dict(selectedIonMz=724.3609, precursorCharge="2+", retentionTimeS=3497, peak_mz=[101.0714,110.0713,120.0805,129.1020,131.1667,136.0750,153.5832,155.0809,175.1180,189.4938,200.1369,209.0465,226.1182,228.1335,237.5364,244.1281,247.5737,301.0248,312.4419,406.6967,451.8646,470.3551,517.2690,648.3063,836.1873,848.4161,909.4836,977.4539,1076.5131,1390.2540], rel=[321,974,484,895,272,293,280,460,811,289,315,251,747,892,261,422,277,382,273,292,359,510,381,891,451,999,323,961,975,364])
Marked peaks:
- 175.1180: y_1 +R
- 517.2690: y_4 +NVE
- 648.3063: y_5 +M
- 848.4161: y_7 +SL
- 977.4539: y_8 +E
- 1076.5131: y_9 +V
- 244.1281: b_3 +GSV
- 226.1182: b_3-H2O
- 101.0714: imm Q
First choice: GSVQVESLMNVER
Match probability: 99%
Modifications: none
Theoretical neutral mass: 1446.7137 Da
Intensity explained: 42%
Source protein: Anthranilate synthase component 1 (trpE, A0A0K2GCN8)
Location: 360-372
Neutral mass: 1446.707 Da
Residues whose order the peaks leave open: G1-V3, S7-L8, N10-E12

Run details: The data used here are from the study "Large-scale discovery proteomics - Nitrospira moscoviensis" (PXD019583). The material is from Nitrospira moscoviensis. Sample details: run type: fraction series; strain: M-1; genome: NZ_CP011801.1; material: cells; medium: NOB mineral salts medium with nitrite; setting: membrane bioreactor, steady state; extract: soluble protein fraction, high pH reversed-phase fractionated; fraction: high pH fraction 8. The digestion used trypsin. Instrument of acquisition: Q Exactive.